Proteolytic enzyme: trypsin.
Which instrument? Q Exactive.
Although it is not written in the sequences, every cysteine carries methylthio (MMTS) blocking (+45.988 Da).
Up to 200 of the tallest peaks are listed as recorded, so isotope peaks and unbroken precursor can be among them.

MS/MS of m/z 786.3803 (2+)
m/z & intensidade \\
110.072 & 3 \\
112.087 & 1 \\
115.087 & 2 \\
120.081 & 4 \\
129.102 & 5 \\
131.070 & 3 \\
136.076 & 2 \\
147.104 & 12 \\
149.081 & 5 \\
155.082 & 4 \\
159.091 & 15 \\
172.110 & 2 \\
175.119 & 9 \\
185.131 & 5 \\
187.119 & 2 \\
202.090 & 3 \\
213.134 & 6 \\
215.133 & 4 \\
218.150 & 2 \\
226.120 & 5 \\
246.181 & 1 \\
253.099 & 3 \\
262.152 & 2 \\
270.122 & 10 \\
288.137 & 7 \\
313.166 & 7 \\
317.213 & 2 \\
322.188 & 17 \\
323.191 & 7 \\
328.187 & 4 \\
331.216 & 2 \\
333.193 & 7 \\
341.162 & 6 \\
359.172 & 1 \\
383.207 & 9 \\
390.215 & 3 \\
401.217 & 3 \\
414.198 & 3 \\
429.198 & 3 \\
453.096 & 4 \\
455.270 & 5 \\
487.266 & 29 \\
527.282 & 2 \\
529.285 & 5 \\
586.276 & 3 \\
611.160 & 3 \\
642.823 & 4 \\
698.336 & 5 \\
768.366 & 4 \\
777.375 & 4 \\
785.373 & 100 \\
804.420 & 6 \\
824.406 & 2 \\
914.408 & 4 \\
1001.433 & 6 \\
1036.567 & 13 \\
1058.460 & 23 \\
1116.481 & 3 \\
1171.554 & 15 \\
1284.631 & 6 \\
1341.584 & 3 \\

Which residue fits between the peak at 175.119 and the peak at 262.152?
Taking the difference yields 87.033, in agreement with serine (S), residue mass 87.032.

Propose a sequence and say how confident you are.
WTLLGSSEGQNHSR
ID confidence: 99%
Alternatives: -

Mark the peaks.
110.072 is Imm-H, 112.087 is Imm-R-NH3, 159.091 is Imm-W, 175.119 is y1, 262.152 is y2, 270.122 is b2-H2O, 288.137 is b2, 383.207 is b3-H2O, 401.217 is b3, 414.198 is y7^2+, 586.276 is y11^2+, 642.823 is y12^2+, 698.336 is y6, 777.375 is precursor-H2O^2+, 914.408 is y8, 1001.433 is y9, 1058.460 is y10, 1171.554 is y11, 1284.631 is y12

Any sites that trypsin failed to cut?
None.

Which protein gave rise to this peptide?
Gem nuclear organelle associated protein 5 (GEMIN5, A0A8V0YL91), residues 314 to 327.

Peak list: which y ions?
y1, y2, y6, y7, y8, y9, y10, y11 and y12.

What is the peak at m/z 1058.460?
The peak at m/z 1058.460 is assigned to y10, which represents the last 10 residues (GSSEGQNHSR), charge 1+.